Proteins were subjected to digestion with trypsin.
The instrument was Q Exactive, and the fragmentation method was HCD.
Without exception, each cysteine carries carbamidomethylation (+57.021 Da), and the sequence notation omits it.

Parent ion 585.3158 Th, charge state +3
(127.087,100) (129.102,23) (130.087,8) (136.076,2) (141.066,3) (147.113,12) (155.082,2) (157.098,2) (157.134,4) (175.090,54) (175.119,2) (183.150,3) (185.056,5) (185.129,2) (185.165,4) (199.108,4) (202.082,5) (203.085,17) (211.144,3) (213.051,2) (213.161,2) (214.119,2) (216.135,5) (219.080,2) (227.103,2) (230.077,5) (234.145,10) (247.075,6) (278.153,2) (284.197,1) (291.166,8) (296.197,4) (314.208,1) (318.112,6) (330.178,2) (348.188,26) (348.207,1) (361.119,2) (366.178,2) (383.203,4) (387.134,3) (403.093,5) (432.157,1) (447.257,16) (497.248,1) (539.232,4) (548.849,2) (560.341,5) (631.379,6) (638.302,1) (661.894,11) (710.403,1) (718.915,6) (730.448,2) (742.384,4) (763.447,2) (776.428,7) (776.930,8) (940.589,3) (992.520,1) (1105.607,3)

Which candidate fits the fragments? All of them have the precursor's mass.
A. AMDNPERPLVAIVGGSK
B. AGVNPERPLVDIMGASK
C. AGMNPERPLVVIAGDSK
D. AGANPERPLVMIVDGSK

The answer is A. For the b and y ions, the match counts are 16 for A, 2 for B, 3 for C and 3 for D.

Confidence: high, 99%
Annotated peaks: 147.113 = y1; 234.145 = y2; 291.166 = y3; 348.188 = y4; 447.257 = y5; 560.341 = y6; 631.379 = y7; 730.448 = y8; 940.589 = y10; 548.849 = y11(2+); 661.894 = y13(2+); 718.915 = y14(2+); 776.428 = y15(2+); 203.085 = b2; 318.112 = b3; 432.157 = b4; 129.102 = y1-H2O; 130.087 = y1-NH3; 216.135 = y2-H2O; 330.178 = y4-H2O; 710.403 = y14-NH3(2+); 175.090 = a2; 157.098 = int VG; 157.134 = int AI-CO; 183.150 = int PL-CO; 185.129 = int AI; 185.165 = int LV-CO; 199.108 = int PE-CO; 202.082 = int GGS; 211.144 = int PL; 213.161 = int LV; 214.119 = int VGG; 219.080 = int MD-CO; 227.103 = int PE; 230.077 = int DN; 247.075 = int MD; 284.197 = int LVA; 361.119 = int MDN; 383.203 = int PER; 497.248 = int NPER; 776.930 = y15(2+) isotope